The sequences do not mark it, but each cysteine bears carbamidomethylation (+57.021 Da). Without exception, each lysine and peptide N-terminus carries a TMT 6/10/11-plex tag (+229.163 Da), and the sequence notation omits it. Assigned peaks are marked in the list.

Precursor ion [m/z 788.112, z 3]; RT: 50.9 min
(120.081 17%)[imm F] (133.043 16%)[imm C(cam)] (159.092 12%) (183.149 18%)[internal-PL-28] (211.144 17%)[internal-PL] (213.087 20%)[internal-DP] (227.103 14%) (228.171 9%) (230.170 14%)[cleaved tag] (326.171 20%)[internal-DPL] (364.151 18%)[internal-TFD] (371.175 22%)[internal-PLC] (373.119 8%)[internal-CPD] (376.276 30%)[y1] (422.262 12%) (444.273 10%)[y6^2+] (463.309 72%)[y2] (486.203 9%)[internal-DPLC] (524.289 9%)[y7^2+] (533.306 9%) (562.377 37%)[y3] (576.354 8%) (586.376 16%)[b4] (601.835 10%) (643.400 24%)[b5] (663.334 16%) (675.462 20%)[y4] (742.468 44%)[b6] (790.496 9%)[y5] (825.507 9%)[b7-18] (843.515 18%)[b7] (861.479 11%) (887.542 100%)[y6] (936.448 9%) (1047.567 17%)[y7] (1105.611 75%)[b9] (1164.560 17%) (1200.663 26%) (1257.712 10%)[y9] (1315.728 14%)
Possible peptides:
#1 ITAAGVTFDPLCPDLVSK: 0.99
Theoretical neutral mass: 2361.3020 Da | Explained intensity: 80% | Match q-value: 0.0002 | Neutral mass: 2361.314 Da | Order not fixed by the main ion series: I1-A4, F8-D9, P10-L11

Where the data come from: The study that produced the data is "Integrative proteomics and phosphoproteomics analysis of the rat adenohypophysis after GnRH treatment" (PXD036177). This one is from Rattus norvegicus. Digestion enzyme: trypsin. MS2 spectra: HCD, acquired on Q Exactive HF.